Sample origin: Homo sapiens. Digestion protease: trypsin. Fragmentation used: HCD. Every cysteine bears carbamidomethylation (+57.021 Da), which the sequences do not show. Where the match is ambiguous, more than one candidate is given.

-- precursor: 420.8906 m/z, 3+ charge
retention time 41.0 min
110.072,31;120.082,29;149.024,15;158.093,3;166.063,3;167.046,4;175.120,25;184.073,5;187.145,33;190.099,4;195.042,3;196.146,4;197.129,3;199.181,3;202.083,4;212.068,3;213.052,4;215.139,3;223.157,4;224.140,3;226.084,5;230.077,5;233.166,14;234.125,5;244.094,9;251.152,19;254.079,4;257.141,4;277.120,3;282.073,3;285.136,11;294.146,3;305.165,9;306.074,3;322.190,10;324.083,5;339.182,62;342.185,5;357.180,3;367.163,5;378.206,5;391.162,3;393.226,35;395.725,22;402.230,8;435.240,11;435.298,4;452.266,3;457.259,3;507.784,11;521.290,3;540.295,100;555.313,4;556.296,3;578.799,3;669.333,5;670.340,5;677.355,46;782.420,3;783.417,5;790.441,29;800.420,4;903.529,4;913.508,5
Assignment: N(+0.98)NQLLHFAFR (confidence 50%); else NN(+0.98)QLLHFAFR (confidence 50%)
The fragments leave the site open.
Taxon: Homo sapiens
Measured neutral mass: 1259.650 Da
Assigned peaks for the first candidate:
y4: 540.295
y5 2+: 339.182
y5: 677.355
y3: 393.226
immonium H: 110.072
immonium F: 120.082
y6: 790.441
y1: 175.120
y6 2+: 395.725
internal LH: 251.152
y8-NH3 2+: 507.784
internal HF: 285.136
y2: 322.190
y2-NH3: 305.165
b2: 230.077
internal LH-CO: 223.157
internal HF-CO: 257.141
a2: 202.083
b2-NH3: 213.052
y7: 903.529
y7 2+: 452.266
b2-H2O: 212.068
y1-NH3: 158.093